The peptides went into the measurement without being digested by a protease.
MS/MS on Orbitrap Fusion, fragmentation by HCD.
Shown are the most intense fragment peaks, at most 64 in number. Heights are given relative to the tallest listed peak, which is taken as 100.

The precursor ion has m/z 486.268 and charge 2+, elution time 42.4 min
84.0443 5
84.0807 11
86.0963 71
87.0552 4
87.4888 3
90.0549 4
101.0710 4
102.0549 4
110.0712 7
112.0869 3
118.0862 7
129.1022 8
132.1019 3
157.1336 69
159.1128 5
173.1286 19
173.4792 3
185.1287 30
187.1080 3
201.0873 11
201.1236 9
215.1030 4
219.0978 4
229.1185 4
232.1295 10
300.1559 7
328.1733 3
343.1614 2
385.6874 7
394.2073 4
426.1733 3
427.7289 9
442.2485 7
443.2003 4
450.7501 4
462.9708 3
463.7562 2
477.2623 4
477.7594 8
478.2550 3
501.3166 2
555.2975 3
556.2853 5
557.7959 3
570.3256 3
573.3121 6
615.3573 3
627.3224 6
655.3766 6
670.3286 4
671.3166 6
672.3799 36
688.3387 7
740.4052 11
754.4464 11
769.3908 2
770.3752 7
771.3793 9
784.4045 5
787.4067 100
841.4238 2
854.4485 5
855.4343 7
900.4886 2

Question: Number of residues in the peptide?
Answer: A total of 9 residues.

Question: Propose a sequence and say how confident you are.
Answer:
- AIDGLNRNV, secure

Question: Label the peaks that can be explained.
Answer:
- 787.4067: y7
- 86.0963: L/I immonium
- 157.1336: a2
- 672.3799: y6
- 185.1287: b2
- 740.4052: b7
- 232.1295: y2
- 427.7289: b8^2
- 201.1236: internal-ID-CO
- 477.7594: p-NH3^2
- 770.3752: y7-NH3
- 300.1559: b3
- 118.0862: y1
- 854.4485: b8
- 477.2623: p-H2O^2
- 215.1030: y2-NH3
- 394.2073: y7^2
- 229.1185: internal-ID
- 87.0552: N immonium
- 450.7501: y8^2
- 615.3573: y5
- 112.0869: R-NH3 immonium
- 769.3908: y7-H2O
- 900.4886: y8

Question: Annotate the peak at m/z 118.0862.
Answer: What appears at m/z 118.0862 is y1, namely the last residue (V), charge 1+.

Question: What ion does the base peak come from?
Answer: The signal at m/z 787.4067 is annotated y7: the last 7 residues (DGLNRNV), charge 1+.

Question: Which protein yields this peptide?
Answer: Aldo-keto reductase family 1 member C1 (AKR1C1, Q04828), residues 295 to 303; it is shared, with other genes numbering 1.

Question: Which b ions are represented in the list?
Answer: b2, b3, b7 and b8.